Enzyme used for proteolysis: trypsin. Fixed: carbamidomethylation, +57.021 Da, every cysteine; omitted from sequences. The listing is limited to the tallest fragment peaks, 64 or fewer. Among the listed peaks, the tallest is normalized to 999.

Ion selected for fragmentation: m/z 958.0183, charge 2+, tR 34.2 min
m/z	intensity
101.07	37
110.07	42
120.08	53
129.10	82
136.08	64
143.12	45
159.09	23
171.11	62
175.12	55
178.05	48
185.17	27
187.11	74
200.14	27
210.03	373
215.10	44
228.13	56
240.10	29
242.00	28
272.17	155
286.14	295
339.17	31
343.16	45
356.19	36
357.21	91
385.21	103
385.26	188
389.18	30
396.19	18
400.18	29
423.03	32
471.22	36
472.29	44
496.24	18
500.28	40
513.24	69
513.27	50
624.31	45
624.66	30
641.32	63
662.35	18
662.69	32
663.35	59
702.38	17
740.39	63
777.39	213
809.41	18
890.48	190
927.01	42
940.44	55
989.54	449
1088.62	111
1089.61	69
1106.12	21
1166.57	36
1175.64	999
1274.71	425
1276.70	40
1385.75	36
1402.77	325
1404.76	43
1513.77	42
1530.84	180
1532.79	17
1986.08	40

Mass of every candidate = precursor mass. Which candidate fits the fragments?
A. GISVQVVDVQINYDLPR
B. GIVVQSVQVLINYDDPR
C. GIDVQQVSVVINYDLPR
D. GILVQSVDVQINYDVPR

C fits best. In terms of matched b and y ions, the counts are 9 for A, 3 for B, 19 for C and 4 for D.

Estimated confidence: 99%
What each peak is: 101.07 is imm(Q) | 136.08 is imm(Y) | 143.12 is a2 | 171.11 is b2 | 175.12 is y1 | 187.11 is VS internal | 200.14 is VQ-CO internal | 215.10 is DV internal | 228.13 is VQ internal | 272.17 is y2 | 286.14 is b3 | 343.16 is DVQ internal | 356.19 is VQQ internal | 357.21 is a4 | 385.21 is b4 | 385.26 is y3 | 471.22 is DVQQ internal | 496.24 is b5-NH3 | 500.28 is y4 | 513.27 is b5 | 641.32 is b6 | 663.35 is y5 | 740.39 is b7 | 777.39 is y6 | 809.41 is b8-H2O | 890.48 is y7 | 989.54 is y8 | 1088.62 is y9 | 1175.64 is y10 | 1274.71 is y11 | 1385.75 is y12-NH3 | 1402.77 is y12 | 1530.84 is y13